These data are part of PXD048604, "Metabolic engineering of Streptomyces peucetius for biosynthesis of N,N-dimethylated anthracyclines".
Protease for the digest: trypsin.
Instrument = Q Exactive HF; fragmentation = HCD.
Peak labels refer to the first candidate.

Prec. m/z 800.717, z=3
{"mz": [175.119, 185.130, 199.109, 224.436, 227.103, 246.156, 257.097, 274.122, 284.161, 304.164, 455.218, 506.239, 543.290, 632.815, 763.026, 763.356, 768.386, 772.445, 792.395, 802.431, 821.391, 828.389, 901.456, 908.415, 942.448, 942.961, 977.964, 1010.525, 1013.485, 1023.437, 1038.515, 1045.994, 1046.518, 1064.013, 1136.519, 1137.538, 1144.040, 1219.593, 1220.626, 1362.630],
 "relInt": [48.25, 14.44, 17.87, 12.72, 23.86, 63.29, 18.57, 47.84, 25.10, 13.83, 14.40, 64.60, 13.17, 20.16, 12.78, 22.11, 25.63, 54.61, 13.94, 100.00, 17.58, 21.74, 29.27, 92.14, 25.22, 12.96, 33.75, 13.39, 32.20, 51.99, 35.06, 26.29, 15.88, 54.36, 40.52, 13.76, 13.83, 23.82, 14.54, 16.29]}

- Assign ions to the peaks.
  175.12 [y1], 246.16 [y2], 506.24 [y4], 821.39 [y7], 908.42 [y8], 1023.44 [y9], 1136.52 [y10], 1362.63 [y12], 828.39 [y14²⁺], 942.45 [y16²⁺], 977.96 [y17²⁺], 1064.01 [y19²⁺], 1144.04 [y20²⁺], 274.12 [b2], 901.46 [b8], 1038.52 [b9], 632.82 [b11²⁺], 1013.49 [b18²⁺], 1010.53 [a9], 185.13 [internal AL], 199.11 [internal PE-CO], 227.10 [internal PE]

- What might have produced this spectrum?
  {"IC[+57.0215]TAALDRHPELN[+0.9840]STVDMEAR": "very strong"}

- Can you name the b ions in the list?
  b2, b8, b9, b11 and b18.

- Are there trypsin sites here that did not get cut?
  The count is 1, after R8.